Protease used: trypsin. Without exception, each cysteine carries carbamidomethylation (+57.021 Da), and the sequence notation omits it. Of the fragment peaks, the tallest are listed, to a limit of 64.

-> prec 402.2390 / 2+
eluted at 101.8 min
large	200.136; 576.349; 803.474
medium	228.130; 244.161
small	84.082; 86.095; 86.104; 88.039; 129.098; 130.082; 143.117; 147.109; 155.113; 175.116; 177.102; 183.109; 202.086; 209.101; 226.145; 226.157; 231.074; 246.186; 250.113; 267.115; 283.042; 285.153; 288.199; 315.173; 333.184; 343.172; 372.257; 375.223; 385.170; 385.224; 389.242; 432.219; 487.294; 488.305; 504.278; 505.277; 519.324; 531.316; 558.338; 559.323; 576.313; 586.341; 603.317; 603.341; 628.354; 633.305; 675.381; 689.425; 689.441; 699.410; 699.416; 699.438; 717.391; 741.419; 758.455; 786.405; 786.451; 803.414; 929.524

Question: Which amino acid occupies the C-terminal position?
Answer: Lysine, written K.

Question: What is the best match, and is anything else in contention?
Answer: NLGFKPK (very high)

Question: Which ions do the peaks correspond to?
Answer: {"86.095": "imm L/I", "130.082": "y1-NH3", "147.109": "y1", "200.136": "a2", "228.130": "b2", "244.161": "y2", "285.153": "b3", "372.257": "y3", "432.219": "b4", "519.324": "y4", "559.323": "y5-NH3", "576.349": "y5", "689.425": "y6", "803.474": "precursor"}

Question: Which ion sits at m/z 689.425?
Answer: m/z 689.425 represents y6, namely the last 6 residues (LGFKPK), charge 1+.